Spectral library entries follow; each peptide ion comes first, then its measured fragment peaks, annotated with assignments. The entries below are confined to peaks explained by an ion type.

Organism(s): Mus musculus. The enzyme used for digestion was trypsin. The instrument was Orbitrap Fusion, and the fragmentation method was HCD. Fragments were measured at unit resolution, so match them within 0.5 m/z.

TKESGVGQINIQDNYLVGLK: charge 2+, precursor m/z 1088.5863
Ion at 1079.91, int. 100 = precursor-H2O++
Ion at 317.25, int. 56 = y3
Ion at 1276.68, int. 53 = y11
Ion at 1049.56, int. 39 = y9
Ion at 129.11, int. 39 = y1-H2O
Ion at 787.40, int. 34 = b8
Ion at 602.39, int. 33 = b6
Ion at 416.28, int. 33 = y4
Ion at 900.60, int. 30 = b9
Ion at 1389.81, int. 26 = y12
Ion at 806.53, int. 26 = y7
Ion at 529.35, int. 26 = y5
Ion at 1277.79, int. 21 = y11 iso1
Ion at 921.56, int. 20 = y8
Ion at 1162.70, int. 19 = y10
Ion at 1255.65, int. 19 = b12
Ion at 824.49, int. 18 = b15++
Ion at 1390.81, int. 17 = y12 iso1
Ion at 503.39, int. 15 = b5
Ion at 230.14, int. 14 = b2
Ion at 584.28, int. 14 = b6-H2O
Ion at 659.40, int. 14 = b7
Ion at 1370.78, int. 13 = b13
Certainty: 99%

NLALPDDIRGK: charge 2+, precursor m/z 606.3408
Ion at 800.49, int. 100 = y7
Ion at 228.13, int. 59 = b2
Ion at 299.19, int. 58 = b3
Ion at 200.19, int. 44 = a2
Ion at 801.49, int. 43 = y7 iso1
Ion at 984.56, int. 35 = y9
Ion at 913.55, int. 31 = y8
Ion at 985.55, int. 24 = y9 iso1
Ion at 473.36, int. 23 = y4
Ion at 400.91, int. 17 = y7++
Ion at 129.15, int. 16 = y1-H2O
Ion at 914.54, int. 16 = y8 iso1
Ion at 588.43, int. 9 = y5
Ion at 457.45, int. 8 = y8++
Ion at 412.26, int. 6 = b4
Certainty: 99%

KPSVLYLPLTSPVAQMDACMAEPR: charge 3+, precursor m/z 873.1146
Ion at 801.54, int. 100 = b7
Ion at 1023.45, int. 96 = y9
Ion at 892.41, int. 95 = y8
Ion at 1011.76, int. 81 = b9
Ion at 272.21, int. 77 = y2
Ion at 1151.57, int. 75 = y10
Ion at 1199.69, int. 60 = b11
Ion at 777.50, int. 60 = y7
Ion at 802.53, int. 58 = b7 iso1
Ion at 136.13, int. 54 = imm. Y
Ion at 1222.48, int. 54 = y11
Ion at 706.37, int. 52 = y6
Ion at 175.21, int. 51 = y1
Ion at 709.77, int. 47 = y13++
Ion at 1223.50, int. 44 = y11 iso1
Ion at 798.11, int. 42 = b15++
Ion at 1196.45, int. 38 = y22++
Certainty: 99%